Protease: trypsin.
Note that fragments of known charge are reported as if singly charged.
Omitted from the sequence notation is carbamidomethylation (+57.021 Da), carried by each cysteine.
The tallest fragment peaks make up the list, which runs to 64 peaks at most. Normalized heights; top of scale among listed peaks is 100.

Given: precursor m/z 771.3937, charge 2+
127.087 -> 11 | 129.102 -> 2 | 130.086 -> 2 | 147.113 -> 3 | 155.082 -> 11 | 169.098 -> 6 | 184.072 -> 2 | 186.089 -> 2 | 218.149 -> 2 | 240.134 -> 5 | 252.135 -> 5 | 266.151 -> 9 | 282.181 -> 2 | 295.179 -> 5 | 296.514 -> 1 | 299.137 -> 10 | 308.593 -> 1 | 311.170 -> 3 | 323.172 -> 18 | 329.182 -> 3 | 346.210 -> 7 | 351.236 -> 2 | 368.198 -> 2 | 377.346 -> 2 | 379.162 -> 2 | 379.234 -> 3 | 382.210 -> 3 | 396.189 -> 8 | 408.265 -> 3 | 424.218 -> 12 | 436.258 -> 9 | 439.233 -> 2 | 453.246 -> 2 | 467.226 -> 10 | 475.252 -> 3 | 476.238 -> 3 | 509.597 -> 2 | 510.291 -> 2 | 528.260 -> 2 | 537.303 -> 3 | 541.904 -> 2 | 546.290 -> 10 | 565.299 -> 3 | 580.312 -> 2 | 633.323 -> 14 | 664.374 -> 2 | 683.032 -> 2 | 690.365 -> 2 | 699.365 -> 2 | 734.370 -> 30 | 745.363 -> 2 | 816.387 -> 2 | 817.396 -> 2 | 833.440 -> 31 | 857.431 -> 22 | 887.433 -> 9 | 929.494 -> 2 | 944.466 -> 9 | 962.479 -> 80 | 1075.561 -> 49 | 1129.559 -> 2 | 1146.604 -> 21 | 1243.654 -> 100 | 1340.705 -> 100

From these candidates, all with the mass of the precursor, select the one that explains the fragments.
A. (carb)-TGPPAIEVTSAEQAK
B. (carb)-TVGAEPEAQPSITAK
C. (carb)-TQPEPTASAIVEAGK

A, that is, (carb)-TGPPAIEVTSAEQAK.

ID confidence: 0.90
Marked peaks: 127.09 int. GP-28, 129.10 y1-18, 130.09 y1-17, 147.11 y1, 155.08 int. GP, 169.10 int. PA, 184.07 b2-18, 218.15 y2, 252.14 int. GPP, 266.15 int. PPA, 282.18 int. PAI, 299.14 b3, 323.17 int. GPPA, 329.18 y3-17, 346.21 y3, 379.23 int. PPAI, 396.19 b4, 439.23 a5, 467.23 b5, 475.25 y4, 510.29 int. PAIEV, 546.29 y5, 565.30 y11-17(2+), 580.31 b6, 633.32 y6, 690.37 y14-18(2+), 699.37 y14(2+), 734.37 y7, 833.44 y8, 944.47 y9-18, 962.48 y9, 1075.56 y10, 1146.60 y11, 1243.65 y12, 1340.71 y13